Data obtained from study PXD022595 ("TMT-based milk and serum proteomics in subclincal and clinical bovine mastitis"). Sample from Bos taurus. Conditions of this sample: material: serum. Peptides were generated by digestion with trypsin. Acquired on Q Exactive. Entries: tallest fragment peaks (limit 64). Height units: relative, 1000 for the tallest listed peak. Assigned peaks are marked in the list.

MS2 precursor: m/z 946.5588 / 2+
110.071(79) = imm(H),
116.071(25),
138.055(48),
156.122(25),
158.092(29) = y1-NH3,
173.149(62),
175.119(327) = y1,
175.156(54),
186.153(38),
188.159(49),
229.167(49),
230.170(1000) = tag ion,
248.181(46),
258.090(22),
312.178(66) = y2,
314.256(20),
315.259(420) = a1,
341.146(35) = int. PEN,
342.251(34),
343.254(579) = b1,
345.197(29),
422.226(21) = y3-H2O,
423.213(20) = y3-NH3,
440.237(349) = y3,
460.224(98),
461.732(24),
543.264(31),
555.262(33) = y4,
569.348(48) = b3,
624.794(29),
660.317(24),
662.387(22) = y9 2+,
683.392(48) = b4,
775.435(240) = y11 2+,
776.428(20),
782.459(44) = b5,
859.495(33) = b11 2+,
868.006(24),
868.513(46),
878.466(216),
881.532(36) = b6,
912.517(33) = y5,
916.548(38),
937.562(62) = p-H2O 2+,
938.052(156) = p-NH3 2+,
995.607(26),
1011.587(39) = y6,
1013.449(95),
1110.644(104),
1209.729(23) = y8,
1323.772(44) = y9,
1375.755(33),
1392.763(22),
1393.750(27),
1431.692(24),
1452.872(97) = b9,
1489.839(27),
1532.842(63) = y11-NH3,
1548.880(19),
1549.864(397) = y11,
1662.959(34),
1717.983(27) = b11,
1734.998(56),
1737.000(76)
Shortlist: {"[TMT6plex]-LPENVVVK[TMT6plex]DQHR": 0.99}
PTMs: a TMT 6/10/11-plex tag on the N-terminus and a TMT 6/10/11-plex tag on K8
Calculated mass: 1891.1045 Da
Error: -0.8 ppm
Intensity explained: 73%
Cleavages seen: 10 of 11
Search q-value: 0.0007
Observed mass: 1891.103 Da
Order taken from the database: P2-E3